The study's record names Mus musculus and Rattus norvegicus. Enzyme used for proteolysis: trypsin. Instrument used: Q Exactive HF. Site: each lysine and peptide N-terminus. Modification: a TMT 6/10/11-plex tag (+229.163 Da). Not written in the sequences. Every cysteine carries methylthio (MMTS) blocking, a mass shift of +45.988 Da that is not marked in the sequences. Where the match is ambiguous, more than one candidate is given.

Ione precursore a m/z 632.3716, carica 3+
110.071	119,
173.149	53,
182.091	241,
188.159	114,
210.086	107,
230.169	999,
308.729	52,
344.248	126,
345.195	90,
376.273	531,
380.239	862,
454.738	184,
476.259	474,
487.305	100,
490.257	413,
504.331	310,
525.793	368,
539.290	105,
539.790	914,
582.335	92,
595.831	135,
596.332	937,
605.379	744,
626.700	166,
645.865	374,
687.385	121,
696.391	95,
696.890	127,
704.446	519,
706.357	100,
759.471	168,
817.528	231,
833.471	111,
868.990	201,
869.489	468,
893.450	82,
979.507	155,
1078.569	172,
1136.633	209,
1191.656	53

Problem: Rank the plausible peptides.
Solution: GKDCAVIVTQK
Estimated probability: 99%

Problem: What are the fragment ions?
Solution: 230.169 intact tag | 376.273 y1 | 380.239 b3^2+ | 454.738 b4^2+ | 487.305 y2-NH3 | 490.257 b5^2+ | 504.331 y2 | 539.790 b6^2+ | 596.332 b7^2+ | 605.379 y3 | 626.700 precursor-NH3^3+ | 645.865 b8^2+ | 687.385 b9-H2O^2+ | 696.391 b9^2+ | 696.890 b9^2+ isotope | 704.446 y4 | 759.471 b3 | 817.528 y5 | 979.507 b5 | 1078.569 b6 | 1136.633 y8 | 1191.656 b7

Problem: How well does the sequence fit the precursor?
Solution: Theoretical m/z = 632.3736, thus error = -3.1 ppm.

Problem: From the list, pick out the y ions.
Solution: y1, y2, y3, y4, y5 and y8.